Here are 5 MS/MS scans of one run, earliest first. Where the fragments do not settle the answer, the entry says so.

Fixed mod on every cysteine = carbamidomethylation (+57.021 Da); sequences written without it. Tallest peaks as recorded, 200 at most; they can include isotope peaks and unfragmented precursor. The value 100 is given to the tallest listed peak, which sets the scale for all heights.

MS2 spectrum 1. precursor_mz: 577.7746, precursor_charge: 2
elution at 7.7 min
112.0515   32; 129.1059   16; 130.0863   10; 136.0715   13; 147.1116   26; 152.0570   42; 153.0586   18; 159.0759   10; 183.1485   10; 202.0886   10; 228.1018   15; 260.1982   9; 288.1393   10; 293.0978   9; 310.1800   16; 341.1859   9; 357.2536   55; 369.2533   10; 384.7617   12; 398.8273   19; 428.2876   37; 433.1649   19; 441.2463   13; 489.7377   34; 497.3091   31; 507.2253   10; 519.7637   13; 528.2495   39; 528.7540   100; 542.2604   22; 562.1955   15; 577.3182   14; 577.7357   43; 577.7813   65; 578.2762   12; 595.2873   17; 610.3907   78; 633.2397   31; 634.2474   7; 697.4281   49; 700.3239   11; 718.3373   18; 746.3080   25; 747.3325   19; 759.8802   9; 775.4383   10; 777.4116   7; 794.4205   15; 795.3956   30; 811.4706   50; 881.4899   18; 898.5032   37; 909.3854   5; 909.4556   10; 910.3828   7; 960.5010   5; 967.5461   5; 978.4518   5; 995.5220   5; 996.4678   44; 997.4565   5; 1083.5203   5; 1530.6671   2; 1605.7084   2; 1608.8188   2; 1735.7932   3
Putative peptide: ASSNSLS(ph)APIK (0.99)
Fragment annotation:
y(1)	147.1116
y(2)	260.1982
y(3)	357.2536
y(4)	428.2876
y(5)	595.2873
y(7)	795.3956
y(8)	909.4556
y(9)	996.4678
y(10)	1083.5203
y(10)^2	542.2604
b(2)	159.0759
y(1)-17	130.0863
y(5)-98	497.3091
y(6)-98	610.3907
y(7)-98	697.4281
y(8)-98	811.4706
y(9)-98	898.5032
y(9)-18	978.4518
y(9)-18^2	489.7377
b(3)-18	228.1018
b(8)-98	700.3239
prec^2	577.7813

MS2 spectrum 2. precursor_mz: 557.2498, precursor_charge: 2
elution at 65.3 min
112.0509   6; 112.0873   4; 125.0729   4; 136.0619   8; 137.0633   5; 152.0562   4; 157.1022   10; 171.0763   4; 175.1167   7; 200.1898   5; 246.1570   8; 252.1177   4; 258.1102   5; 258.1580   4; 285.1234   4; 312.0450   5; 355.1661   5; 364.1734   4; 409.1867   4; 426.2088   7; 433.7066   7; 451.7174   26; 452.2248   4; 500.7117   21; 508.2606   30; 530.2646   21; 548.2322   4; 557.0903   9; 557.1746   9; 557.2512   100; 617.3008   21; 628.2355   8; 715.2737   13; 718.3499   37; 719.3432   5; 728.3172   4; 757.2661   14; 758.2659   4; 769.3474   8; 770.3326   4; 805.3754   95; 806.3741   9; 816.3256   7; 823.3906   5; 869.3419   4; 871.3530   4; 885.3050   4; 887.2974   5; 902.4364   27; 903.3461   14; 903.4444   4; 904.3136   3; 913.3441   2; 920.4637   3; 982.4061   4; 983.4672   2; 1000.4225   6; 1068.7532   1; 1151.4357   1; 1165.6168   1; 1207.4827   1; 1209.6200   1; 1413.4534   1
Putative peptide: IPSTSSQS(ph)AR (0.60); IPSTSS(ph)QSAR (0.40)
Fragment annotation (top candidate):
y(1)	175.1167
y(2)	246.1570
y(5)	628.2355
y(6)	715.2737
y(7)	816.3256
y(8)	903.3461
y(9)	1000.4225
y(9)^2	500.7117
y(5)-98	530.2646
y(6)-98	617.3008
y(7)-98	718.3499
y(8)-98	805.3754
y(9)-98	902.4364
y(9)-18	982.4061
y(9)-98^2	451.7174
prec-98^2	508.2606
prec^2	557.2512
immonium R-17	112.0873
y(8)-98 iso1	806.3741
y(9)-98 iso1	903.4444

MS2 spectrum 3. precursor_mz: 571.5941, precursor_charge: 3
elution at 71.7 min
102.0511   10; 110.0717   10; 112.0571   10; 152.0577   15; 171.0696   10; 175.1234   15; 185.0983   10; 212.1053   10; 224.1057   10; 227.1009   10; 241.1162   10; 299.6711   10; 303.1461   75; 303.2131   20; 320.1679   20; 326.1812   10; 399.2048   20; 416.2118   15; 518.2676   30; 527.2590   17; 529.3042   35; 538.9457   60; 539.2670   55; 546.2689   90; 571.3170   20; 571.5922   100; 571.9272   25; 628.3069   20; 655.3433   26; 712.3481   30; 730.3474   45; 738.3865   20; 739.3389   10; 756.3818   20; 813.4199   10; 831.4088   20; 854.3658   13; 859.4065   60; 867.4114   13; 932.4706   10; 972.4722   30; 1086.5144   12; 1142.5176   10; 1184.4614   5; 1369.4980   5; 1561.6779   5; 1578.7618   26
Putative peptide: YRPEPSETGS(ph)PERK (0.98)
Fragment annotation:
y(2)	303.2131
y(4)	529.3042
y(7)	854.3658
b(2)	320.1679
b(4)	546.2689
b(6)	730.3474
b(7)	859.4065
b(10)	1184.4614
y(5)-98^2	299.6711
y(6)-98	655.3433
y(7)-98	756.3818
y(9)-98	972.4722
b(2)-17	303.1461
b(3)-18	399.2048
b(6)-18	712.3481
a(4)	518.2676
prec^3	571.5922
int PE	227.1009
prec^3 iso1	571.9272

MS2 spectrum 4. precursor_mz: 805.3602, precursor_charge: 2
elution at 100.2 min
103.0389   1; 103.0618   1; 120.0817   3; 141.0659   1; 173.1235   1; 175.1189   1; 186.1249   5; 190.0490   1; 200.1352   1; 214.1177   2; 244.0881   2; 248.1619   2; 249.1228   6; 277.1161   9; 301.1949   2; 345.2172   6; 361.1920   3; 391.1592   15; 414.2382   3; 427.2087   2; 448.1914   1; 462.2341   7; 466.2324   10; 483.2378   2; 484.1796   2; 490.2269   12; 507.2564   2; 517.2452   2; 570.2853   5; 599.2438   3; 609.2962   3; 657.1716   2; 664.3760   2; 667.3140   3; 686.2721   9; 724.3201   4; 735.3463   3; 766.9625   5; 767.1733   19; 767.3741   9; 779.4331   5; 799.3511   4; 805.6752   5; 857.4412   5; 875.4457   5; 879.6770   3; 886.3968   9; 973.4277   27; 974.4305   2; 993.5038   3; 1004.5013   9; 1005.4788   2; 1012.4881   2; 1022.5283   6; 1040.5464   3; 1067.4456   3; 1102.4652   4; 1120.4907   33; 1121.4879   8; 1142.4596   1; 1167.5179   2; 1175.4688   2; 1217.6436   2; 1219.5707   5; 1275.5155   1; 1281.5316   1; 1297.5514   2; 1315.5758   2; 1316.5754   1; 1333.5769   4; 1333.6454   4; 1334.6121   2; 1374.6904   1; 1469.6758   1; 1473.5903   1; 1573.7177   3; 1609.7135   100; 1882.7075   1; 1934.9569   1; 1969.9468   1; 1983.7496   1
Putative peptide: FENVFSSISSS(ph)PTK (0.85); FENVFSSISS(ph)SPTK (0.10)
Fragment annotation (top candidate):
y(2)	248.1619
y(3)	345.2172
y(5)	599.2438
y(6)	686.2721
y(7)	799.3511
y(8)	886.3968
y(9)	973.4277
y(10)	1120.4907
y(11)	1219.5707
y(12)	1333.5769
y(12)^2	667.3140
b(2)	277.1161
b(3)	391.1592
b(4)	490.2269
b(6)	724.3201
y(4)-98	414.2382
y(9)-98	875.4457
y(10)-98	1022.5283
y(10)-18	1102.4652
y(12)-18	1315.5758
b(11)-98	1167.5179
a(2)	249.1228
a(4)	462.2341
prec	1609.7135
int NV-28	186.1249
int NV	214.1177
immonium F	120.0817
y(9) iso1	974.4305
y(10) iso1	1121.4879
y(12)-18 iso1	1316.5754

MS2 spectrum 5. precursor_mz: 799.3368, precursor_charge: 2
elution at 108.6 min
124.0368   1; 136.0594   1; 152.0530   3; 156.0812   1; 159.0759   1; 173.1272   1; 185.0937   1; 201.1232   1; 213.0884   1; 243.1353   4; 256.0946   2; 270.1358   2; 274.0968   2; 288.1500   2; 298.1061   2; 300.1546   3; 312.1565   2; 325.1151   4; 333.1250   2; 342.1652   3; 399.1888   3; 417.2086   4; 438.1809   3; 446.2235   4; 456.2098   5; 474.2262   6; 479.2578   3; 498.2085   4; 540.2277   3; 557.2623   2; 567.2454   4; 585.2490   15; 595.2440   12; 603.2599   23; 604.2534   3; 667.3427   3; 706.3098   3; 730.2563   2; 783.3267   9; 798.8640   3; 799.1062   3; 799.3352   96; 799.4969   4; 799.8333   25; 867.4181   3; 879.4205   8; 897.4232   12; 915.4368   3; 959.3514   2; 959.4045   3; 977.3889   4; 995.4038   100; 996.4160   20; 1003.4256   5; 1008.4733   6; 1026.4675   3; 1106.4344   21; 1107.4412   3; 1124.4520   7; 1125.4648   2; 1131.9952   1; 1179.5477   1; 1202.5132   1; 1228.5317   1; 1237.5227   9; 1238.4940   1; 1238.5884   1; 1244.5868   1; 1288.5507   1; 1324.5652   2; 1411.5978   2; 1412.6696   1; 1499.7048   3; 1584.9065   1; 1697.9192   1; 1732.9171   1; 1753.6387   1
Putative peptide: GESSLEPDSTPSS(ph)PK (0.95)
Fragment annotation:
y(5)	595.2440
y(7)	783.3267
y(9)	995.4038
y(9)^2	498.2085
y(10)	1124.4520
y(11)	1237.5227
y(12)	1324.5652
y(13)	1411.5978
y(13)^2	706.3098
b(5)	474.2262
b(6)	603.2599
b(10)	1003.4256
y(9)-98	897.4232
y(9)-18	977.3889
y(10)-98	1026.4675
y(10)-18	1106.4344
b(3)-18	256.0946
b(5)-18	456.2098
b(6)-18	585.2490
a(2)	159.0759
a(5)	446.2235
prec^2	799.3352
int SL-28	173.1272
int PS	185.0937
int SL	201.1232
int PD	213.0884
int LE	243.1353
prec^2 iso1	799.8333
y(9) iso1	996.4160
y(10)-18 iso1	1107.4412
y(10) iso1	1125.4648

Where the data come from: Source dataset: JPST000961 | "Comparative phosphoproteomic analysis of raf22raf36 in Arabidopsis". Organism(s): Arabidopsis thaliana. Protease used: trypsin. The instrument was TripleTOF 5600.